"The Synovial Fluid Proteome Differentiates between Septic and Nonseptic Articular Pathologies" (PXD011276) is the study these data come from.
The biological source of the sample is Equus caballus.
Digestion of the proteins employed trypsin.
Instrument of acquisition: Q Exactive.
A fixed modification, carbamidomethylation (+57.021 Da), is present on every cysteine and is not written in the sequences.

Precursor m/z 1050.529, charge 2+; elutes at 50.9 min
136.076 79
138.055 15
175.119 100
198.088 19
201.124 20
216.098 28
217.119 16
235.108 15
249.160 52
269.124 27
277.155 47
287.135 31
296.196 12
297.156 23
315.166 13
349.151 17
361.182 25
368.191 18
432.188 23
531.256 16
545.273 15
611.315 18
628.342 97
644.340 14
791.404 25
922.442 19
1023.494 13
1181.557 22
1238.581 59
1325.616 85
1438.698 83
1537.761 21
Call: LYANTVLSGGTTMYPGIADR - 99%
PTMs: none | Chemical formula: C92H146N24O30S | Theoretical neutral mass: 2099.0357 Da | Explained intensity: 91% | Precursor neutral mass: 2099.043 Da
Identified fragments: 136.08 (Y immonium), 175.12 (y1), 198.09 (int(NT-H2O)), 201.12 (int(TV)), 216.10 (int(NT)), 235.11 (int(YA)), 249.16 (a2), 269.12 (int(ANT-H2O)), 277.16 (b2), 287.14 (int(ANT)), 297.16 (int(NTV-H2O)), 315.17 (int(NTV)), 349.15 (int(YAN)), 361.18 (y3), 545.27 (b5-H2O), 611.32 (y6-NH3), 628.34 (y6), 644.34 (b6-H2O), 791.40 (y7), 922.44 (y8), 1023.49 (y9), 1181.56 (y11), 1238.58 (y12), 1325.62 (y13), 1438.70 (y14), 1537.76 (y15)